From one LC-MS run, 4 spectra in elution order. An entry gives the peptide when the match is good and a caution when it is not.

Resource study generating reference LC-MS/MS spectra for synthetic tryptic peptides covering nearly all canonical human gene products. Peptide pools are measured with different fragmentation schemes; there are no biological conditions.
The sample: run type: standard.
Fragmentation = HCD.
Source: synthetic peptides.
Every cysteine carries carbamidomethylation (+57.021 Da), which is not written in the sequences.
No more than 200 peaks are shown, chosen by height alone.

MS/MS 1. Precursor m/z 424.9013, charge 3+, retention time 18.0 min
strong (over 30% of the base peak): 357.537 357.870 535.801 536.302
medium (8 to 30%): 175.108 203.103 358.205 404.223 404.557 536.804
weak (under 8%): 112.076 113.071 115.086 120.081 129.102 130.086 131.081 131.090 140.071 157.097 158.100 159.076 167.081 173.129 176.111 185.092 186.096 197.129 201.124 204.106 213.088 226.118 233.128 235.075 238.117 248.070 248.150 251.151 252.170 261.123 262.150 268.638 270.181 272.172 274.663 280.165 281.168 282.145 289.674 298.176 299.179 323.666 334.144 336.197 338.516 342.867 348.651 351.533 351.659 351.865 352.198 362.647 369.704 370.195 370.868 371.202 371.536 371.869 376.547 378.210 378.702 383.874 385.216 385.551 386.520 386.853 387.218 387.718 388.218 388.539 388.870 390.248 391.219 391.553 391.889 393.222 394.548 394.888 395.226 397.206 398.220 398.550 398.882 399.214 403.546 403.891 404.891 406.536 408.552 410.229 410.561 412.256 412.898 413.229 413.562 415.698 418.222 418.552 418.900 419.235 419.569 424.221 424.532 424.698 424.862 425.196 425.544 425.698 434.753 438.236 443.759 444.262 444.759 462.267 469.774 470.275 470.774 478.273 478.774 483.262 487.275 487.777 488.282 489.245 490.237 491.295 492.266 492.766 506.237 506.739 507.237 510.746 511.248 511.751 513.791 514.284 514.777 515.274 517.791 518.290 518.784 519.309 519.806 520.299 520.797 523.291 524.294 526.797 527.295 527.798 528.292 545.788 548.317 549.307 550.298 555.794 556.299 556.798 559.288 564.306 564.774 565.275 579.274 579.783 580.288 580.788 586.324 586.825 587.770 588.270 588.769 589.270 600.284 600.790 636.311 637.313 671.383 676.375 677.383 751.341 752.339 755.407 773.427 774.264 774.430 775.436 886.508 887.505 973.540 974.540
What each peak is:
262.150  y2 +SR
390.248  y3 +K
491.295  y4 +T
548.317  y5 +G
274.663  y5 2+
676.375  y6 +Q
773.427  y7 +P
387.218  y7 2+
886.508  y8 +L
443.759  y8 2+
973.540  y9 +S
487.275  y9 2+
535.801  y10 2+ +P
357.537  y10 3+
586.324  y11 2+ +T
391.219  y11 3+
203.103  b2 +TT
378.210  y7-H2O 2+
378.702  y7-NH3 2+
434.753  y8-H2O 2+
478.273  y9-H2O 2+
526.797  y10-H2O 2+
185.092  b2-H2O
282.145  b3-H2O
175.108  a2
418.900  precursor-H2O 3+
131.081  internal-GT-CO
159.076  internal-GT
173.129  internal-SL-CO
201.124  internal-SL
226.118  internal-PQ
280.165  internal-PSL-H2O
298.176  internal-PSL
395.226  internal-PSLP
523.291  internal-PSLPQ
176.111  a2 isotope
186.096  b2-H2O isotope
204.106  b2 isotope
281.168  internal-PSL-H2O isotope
299.179  internal-PSL isotope
357.870  y10 3+ isotope
358.205  y10 3+ 2nd isotope
387.718  y7 2+ isotope
388.218  y7 2+ 2nd isotope
391.553  y11 3+ isotope
391.889  y11 3+ 2nd isotope
419.235  precursor-H2O 3+ isotope
419.569  precursor-H2O 3+ 2nd isotope
444.262  y8 2+ isotope
444.759  y8 2+ 2nd isotope
478.774  y9-H2O 2+ isotope
487.777  y9 2+ isotope
488.282  y9 2+ 2nd isotope
527.295  y10-H2O 2+ isotope
527.798  y10-H2O 2+ 2nd isotope
536.302  y10 2+ isotope
536.804  y10 2+ 2nd isotope
586.825  y11 2+ isotope
677.383  y6 isotope
774.430  y7 isotope
775.436  y7 2nd isotope
887.505  y8 isotope
974.540  y9 isotope
Ranked matches:
1) TTPSLPQGTKSR (high)
Error: -1.0 ppm
Bonds covered: 10 of 11
Observed mass: 1271.682 Da

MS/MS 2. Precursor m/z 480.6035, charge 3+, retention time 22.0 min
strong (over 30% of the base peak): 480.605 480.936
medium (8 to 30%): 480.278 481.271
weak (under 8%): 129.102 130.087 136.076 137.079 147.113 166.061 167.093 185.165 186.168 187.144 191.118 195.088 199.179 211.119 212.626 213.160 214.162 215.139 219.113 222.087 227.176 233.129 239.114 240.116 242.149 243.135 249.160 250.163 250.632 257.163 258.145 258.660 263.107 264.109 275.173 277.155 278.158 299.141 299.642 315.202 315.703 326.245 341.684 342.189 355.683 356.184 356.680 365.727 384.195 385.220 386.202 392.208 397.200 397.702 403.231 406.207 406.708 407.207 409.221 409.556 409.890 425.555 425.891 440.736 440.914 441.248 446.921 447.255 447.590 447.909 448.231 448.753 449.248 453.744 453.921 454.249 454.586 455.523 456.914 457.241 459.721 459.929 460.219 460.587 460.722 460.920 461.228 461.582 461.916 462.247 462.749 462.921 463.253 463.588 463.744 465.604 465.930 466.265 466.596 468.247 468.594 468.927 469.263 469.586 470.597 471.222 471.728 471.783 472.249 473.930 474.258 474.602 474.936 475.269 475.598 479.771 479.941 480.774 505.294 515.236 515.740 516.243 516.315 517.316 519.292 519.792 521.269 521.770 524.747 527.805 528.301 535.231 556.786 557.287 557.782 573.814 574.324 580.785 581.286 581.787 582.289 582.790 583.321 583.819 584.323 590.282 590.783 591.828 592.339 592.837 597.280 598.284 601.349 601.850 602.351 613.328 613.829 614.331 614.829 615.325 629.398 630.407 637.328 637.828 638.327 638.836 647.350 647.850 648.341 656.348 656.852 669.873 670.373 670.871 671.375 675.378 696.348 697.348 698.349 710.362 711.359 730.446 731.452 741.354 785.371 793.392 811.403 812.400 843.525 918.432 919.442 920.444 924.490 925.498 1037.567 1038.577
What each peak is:
147.113  y1 +K
275.173  y2 +Q
403.231  y3 +Q
516.315  y4 +L
258.660  y4 2+
629.398  y5 +I
315.202  y5 2+
730.446  y6 +T
365.727  y6 2+
843.525  y7 +I
601.349  y10 2+ +SRD
669.873  y11 2+ +H
446.921  y11 3+
239.114  b2 +TH
597.280  b5 +SRD
299.141  b5 2+
710.362  b6 +I
355.683  b6 2+
811.403  b7 +T
406.207  b7 2+
924.490  b8 +I
462.749  b8 2+
1037.567  b9 +L
519.292  b9 2+
583.321  b10 2+ +Q
647.350  b11 2+ +Q
129.102  y1-H2O
130.087  y1-NH3
257.163  y2-H2O
258.145  y2-NH3
385.220  y3-H2O
386.202  y3-NH3
592.339  y10-H2O 2+
592.837  y10-NH3 2+
793.392  b7-H2O
397.200  b7-H2O 2+
453.744  b8-H2O 2+
211.119  a2
474.602  precursor-H2O 3+
480.605  precursor 3+
187.144  internal-IT-CO
199.179  internal-IL-CO
215.139  internal-IT
227.176  internal-IL
242.149  internal-LQ
472.249  internal-SRDI
240.116  b2 isotope
299.642  b5 2+ isotope
315.703  y5 2+ isotope
356.184  b6 2+ isotope
397.702  b7-H2O 2+ isotope
406.708  b7 2+ isotope
407.207  b7 2+ 2nd isotope
447.255  y11 3+ isotope
447.590  y11 3+ 2nd isotope
454.249  b8-H2O 2+ isotope
463.253  b8 2+ isotope
474.936  precursor-H2O 3+ isotope
475.269  precursor-H2O 3+ 2nd isotope
480.936  precursor 3+ isotope
481.271  precursor 3+ 2nd isotope
517.316  y4 isotope
519.792  b9 2+ isotope
583.819  b10 2+ isotope
584.323  b10 2+ 2nd isotope
598.284  b5 isotope
601.850  y10 2+ isotope
602.351  y10 2+ 2nd isotope
630.407  y5 isotope
647.850  b11 2+ isotope
670.373  y11 2+ isotope
670.871  y11 2+ 2nd isotope
671.375  y11 2+ 3rd isotope
711.359  b6 isotope
731.452  y6 isotope
812.400  b7 isotope
925.498  b8 isotope
1038.577  b9 isotope
Ranked matches:
1) THSRDITILQQK (very high)
Error: -0.4 ppm
Bonds covered: 9 of 11
Observed mass: 1438.789 Da

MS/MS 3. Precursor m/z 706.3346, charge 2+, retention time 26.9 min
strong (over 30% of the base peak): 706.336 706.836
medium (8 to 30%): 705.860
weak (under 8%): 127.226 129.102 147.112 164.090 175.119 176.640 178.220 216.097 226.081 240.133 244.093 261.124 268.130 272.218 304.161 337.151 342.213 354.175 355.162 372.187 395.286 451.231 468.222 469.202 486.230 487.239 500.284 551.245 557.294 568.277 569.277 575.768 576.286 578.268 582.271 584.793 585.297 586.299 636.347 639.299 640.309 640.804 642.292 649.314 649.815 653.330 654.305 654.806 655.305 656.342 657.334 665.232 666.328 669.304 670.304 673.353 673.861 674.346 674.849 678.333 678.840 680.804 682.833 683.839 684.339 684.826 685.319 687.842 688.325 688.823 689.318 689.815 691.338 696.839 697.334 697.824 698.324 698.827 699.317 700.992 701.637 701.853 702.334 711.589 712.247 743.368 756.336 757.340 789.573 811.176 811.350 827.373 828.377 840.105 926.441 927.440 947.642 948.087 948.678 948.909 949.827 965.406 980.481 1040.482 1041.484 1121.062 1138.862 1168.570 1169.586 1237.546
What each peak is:
175.119  y1 +R
304.161  y2 +E
451.231  y3 +F
582.271  y4 +M
669.304  y5 +S
756.336  y6 +S
827.373  y7 +A
926.441  y8 +V
1040.482  y9 +N
1168.570  y10 +K
584.793  y10 2+
649.314  y11 2+ +E
244.093  b2 +NE
372.187  b3 +K
486.230  b4 +N
656.342  b6 +VA
743.368  b7 +S
1237.546  b11
640.309  y11-H2O 2+
226.081  b2-H2O
354.175  b3-H2O
355.162  b3-NH3
468.222  b4-H2O
469.202  b4-NH3
568.277  b5-NH3
216.097  a2
697.334  precursor-H2O 2+
697.824  precursor-NH3 2+
706.336  precursor 2+
342.213  internal-KNV
569.277  b5-NH3 isotope
585.297  y10 2+ isotope
649.815  y11 2+ isotope
670.304  y5 isotope
698.324  precursor-NH3 2+ isotope
698.827  precursor-NH3 2+ 2nd isotope
706.836  precursor 2+ isotope
757.340  y6 isotope
828.377  y7 isotope
927.440  y8 isotope
1041.484  y9 isotope
Ranked matches:
1) NEKNVASSMFER (very high)
Error: -1.1 ppm
Bonds covered: 11 of 11
Observed mass: 1410.655 Da

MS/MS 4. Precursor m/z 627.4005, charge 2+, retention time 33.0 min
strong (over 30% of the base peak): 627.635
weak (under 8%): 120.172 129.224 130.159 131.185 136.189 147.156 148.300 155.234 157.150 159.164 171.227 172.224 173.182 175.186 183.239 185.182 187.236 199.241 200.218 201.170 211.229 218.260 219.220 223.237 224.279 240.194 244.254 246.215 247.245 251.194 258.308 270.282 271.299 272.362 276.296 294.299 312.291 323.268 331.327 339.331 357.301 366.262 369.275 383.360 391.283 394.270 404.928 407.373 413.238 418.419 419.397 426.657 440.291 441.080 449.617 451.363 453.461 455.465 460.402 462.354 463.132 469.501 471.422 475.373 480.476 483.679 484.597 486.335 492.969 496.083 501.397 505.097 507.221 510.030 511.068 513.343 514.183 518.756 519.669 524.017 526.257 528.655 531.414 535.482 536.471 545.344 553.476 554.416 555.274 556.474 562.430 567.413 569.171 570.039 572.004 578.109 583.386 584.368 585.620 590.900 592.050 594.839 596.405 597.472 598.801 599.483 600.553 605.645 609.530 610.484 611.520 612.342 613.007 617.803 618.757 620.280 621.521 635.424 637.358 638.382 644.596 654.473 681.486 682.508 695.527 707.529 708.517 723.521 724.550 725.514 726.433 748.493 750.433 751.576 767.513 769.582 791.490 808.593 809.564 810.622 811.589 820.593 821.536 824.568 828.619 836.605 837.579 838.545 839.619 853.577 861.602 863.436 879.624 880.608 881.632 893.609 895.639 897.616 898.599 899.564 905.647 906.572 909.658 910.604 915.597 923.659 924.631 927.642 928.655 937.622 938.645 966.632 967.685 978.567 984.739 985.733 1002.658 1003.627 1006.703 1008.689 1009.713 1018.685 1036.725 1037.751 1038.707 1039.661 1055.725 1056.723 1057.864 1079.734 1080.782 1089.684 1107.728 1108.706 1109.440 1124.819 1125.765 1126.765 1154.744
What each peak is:
1154.744  y11
513.343  y5-H2O
440.291  y8-H2O 2+
1089.684  b11-H2O
545.344  b11-H2O 2+
Ranked matches:
1) VVASPRIISLAK (low)
Observed mass: 1252.786 Da